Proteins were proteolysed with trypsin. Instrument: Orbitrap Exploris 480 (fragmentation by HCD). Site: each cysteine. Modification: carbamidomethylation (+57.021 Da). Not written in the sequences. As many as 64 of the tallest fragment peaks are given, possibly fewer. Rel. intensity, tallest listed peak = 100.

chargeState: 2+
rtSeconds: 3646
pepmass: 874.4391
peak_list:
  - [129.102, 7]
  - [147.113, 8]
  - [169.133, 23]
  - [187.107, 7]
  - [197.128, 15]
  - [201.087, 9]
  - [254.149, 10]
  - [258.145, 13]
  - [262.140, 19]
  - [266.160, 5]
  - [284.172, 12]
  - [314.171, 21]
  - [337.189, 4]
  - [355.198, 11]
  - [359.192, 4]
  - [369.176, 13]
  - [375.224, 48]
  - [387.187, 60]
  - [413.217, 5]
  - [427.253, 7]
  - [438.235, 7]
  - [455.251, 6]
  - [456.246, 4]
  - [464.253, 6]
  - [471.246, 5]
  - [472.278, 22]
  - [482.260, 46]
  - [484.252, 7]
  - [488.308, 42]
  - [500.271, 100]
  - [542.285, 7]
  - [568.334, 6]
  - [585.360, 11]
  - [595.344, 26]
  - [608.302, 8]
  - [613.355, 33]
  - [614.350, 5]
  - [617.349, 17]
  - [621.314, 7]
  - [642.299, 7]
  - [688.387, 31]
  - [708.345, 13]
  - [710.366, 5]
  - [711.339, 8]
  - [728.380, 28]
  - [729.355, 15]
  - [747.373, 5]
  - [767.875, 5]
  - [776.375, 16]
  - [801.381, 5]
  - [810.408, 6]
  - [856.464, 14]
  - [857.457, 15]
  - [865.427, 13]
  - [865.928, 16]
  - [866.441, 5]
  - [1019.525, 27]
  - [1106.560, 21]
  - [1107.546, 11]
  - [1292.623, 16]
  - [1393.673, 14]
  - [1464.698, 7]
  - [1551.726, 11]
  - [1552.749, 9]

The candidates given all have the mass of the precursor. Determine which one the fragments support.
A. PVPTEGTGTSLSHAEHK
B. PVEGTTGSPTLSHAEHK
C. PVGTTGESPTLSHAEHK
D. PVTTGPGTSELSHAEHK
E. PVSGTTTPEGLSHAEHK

C, namely PVGTTGESPTLSHAEHK. b and y ions matched in the spectrum: 11 for A, 15 for B, 17 for C, 13 for D and 11 for E.

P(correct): 99%
Peak assignments:
147.113	y1
284.172	y2
413.217	y3
484.252	y4
621.314	y5
708.345	y6
1019.525	y9
1106.560	y10
1292.623	y12
1393.673	y13
776.375	y15^2
197.128	b2
254.149	b3
355.198	b4
456.246	b5
1464.698	b15
801.381	b16^2
129.102	y1-H2O
266.160	y2-H2O
337.189	b4-H2O
438.235	b5-H2O
711.339	b8-H2O
169.133	a2
865.427	precursor-H2O^2
865.928	precursor-NH3^2
258.145	internal-VGT
359.192	internal-VGTT